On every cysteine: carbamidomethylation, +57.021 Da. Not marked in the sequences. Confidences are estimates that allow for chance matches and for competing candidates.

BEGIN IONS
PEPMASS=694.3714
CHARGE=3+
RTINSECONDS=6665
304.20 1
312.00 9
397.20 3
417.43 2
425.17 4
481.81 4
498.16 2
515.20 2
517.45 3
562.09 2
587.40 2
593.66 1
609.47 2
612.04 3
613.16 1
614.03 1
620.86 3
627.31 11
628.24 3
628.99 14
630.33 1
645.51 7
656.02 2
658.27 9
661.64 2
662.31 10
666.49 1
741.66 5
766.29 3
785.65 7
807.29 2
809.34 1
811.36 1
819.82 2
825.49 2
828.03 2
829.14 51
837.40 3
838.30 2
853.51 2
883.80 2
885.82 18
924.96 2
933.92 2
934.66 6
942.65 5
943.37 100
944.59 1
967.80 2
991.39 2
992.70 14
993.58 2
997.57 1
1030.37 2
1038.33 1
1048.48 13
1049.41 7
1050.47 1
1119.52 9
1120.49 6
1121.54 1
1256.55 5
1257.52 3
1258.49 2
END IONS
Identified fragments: 312.00 -> b3 | 397.20 -> a4 | 425.17 -> b4 | 481.81 -> b9^2+ | 517.45 -> b10^2+ | 627.31 -> y5 | 628.24 -> y5 isotope | 628.99 -> y11^2+ or y17^3+ | 785.65 -> y14^2+ | 825.49 -> b8 | 829.14 -> y15^2+ | 885.82 -> y16^2+ | 933.92 -> y17-18^2+ | 943.37 -> y17^2+ | 992.70 -> y18^2+ | 1048.48 -> y9 | 1049.41 -> y9 isotope | 1119.52 -> y10 | 1120.49 -> y10 isotope | 1256.55 -> y11 | 1257.52 -> y11 isotope
Potential peptides:
1. PVDISSLLHAGYSNPLLRE 0.99
Modified residues: none; Backbone bonds with an ion: 9 of 18; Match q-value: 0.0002; Taxon: Schizosaccharomyces pombe; Neutral mass: 2080.092 Da; Residues the ladder does not order: S6-L8, G11-N14, P15-E19

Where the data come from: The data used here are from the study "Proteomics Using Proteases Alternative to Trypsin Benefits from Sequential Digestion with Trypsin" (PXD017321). Biological source: Schizosaccharomyces pombe OY26. Sample conditions: strain: oy26; material: whole cell lysate; extract: in-gel digest with GluC. enzyme=Glu-C. Data were collected with CID fragmentation on LTQ Orbitrap Elite. Fragment tolerance: 0.5 m/z.